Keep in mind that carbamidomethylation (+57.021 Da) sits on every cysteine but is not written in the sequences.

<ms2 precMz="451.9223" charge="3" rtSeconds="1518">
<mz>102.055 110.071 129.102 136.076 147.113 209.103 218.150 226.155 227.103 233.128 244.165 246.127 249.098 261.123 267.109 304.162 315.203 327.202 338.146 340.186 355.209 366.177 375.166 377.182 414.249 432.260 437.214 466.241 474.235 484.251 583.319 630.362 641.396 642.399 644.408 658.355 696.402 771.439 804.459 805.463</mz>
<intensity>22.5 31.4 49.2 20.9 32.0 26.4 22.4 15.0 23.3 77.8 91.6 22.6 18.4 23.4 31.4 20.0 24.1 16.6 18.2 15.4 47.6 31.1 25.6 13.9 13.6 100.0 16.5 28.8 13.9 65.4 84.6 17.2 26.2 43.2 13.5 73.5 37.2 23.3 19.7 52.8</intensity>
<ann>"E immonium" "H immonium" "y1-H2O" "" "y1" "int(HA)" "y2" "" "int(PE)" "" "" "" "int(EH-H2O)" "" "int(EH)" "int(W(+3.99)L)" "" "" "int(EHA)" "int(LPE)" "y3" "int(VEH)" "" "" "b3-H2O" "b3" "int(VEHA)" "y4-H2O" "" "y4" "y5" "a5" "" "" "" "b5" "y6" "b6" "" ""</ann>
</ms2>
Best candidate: KW(+3.99)LPELVEHAK (probable, 90%)
Modifications: oxidation to kynurenine on W2 | Calculated mass: 1352.7452 Da | Precursor error: -0.1 ppm | Share of listed intensity explained: 63% | Protein match: Methylmalonate-semialdehyde/malonate-semialdehyde dehydrogenase [acylating], mitochondrial (ALDH6A1, Q02252) | Residues: 331-341 | Organism: Homo sapiens | Observed mass: 1352.745 Da | Order taken from the database: K1-L3, P4-E5

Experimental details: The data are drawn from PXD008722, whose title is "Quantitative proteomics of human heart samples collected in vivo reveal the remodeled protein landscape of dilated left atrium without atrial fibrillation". The analysed material came from Homo sapiens. Experimental condition: material: right atrium biopsy; clinical group: mitral valve regurgitation; fraction: 1. enzyme=trypsin. The mass spectrometer used was Q Exactive, with HCD as the fragmentation method.